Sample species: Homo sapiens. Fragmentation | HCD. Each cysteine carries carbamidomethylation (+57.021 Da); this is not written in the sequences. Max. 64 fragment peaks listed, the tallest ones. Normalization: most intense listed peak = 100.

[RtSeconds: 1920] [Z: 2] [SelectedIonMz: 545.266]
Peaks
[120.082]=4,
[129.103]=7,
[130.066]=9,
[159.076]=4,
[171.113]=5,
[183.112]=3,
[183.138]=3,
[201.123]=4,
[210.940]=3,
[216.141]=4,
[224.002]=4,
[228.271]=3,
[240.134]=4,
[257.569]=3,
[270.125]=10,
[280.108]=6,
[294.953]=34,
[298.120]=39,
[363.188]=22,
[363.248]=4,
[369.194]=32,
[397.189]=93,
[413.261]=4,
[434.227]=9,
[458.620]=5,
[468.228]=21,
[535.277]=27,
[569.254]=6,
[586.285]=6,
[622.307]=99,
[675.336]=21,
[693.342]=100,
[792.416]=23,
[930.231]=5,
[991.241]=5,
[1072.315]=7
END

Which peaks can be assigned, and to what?
363.188	y3 +SEK
434.227	y4 +A
535.277	y5 +T
622.307	y6 +S
693.342	y7 +A
792.416	y8 +V
298.120	b2 +[-17.0265]-QW
397.189	b3 +V
468.228	b4 +A
129.103	y1-H2O
675.336	y7-H2O
280.108	b2-H2O
270.125	a2
369.194	a3
159.076	internal AS
171.113	internal VA

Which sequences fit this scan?
[-17.0265]-QWVASTASEK (99%)

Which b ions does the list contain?
b2, b3 and b4.

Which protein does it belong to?
Syntaxin-binding protein 6 (STXBP6, Q8NFX7), residues 110 to 119.

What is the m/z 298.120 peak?
The m/z 298.120 peak is b2, meaning the first 2 residues (QW), charge 1+.

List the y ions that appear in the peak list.
y3, y4, y5, y6, y7 and y8.